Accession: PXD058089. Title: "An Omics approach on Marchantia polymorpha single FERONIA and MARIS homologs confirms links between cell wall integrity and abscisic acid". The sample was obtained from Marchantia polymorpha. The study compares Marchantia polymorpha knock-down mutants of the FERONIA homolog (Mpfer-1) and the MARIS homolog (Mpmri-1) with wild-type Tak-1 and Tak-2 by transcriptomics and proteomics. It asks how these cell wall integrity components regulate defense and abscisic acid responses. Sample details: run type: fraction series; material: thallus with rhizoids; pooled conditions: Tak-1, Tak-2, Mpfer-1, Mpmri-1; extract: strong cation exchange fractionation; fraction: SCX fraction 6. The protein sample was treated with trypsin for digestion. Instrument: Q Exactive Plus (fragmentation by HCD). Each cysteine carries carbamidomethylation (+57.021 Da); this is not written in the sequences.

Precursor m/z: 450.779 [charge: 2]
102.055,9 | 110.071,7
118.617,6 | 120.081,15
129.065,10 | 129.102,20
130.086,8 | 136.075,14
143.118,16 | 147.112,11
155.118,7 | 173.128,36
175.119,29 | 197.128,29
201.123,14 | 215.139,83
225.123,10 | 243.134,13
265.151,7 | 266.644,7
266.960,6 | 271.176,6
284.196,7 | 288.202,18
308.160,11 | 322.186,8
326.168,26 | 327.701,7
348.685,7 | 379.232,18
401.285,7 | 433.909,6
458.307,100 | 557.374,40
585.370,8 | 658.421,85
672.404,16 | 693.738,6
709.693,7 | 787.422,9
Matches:
1. EITVGLIR (confident, 99%)
Modifications: none; Chemical formula: C40H73N11O12; Monoisotopic mass: 899.5440 Da; Matched intensity: 65%; Backbone bonds with an ion: 6 of 7; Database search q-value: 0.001; Protein: CCR4-NOT transcription complex subunit 1-like (AXG93_4421s1330, A0A176WFJ4); Neutral mass: 899.543 Da; Residues the ladder does not order: E1-I2
Ion assignments: {"a1": 102.055, "internal TV-CO": 173.128, "y1": 175.119, "internal TV": 201.123, "a2": 215.139, "b2-H2O": 225.123, "b2": 243.134, "y2-NH3": 271.176, "internal GLI": 284.196, "y2": 288.202, "b3-H2O": 326.168, "y3": 401.285, "y4": 458.307, "y5": 557.374, "y6": 658.421}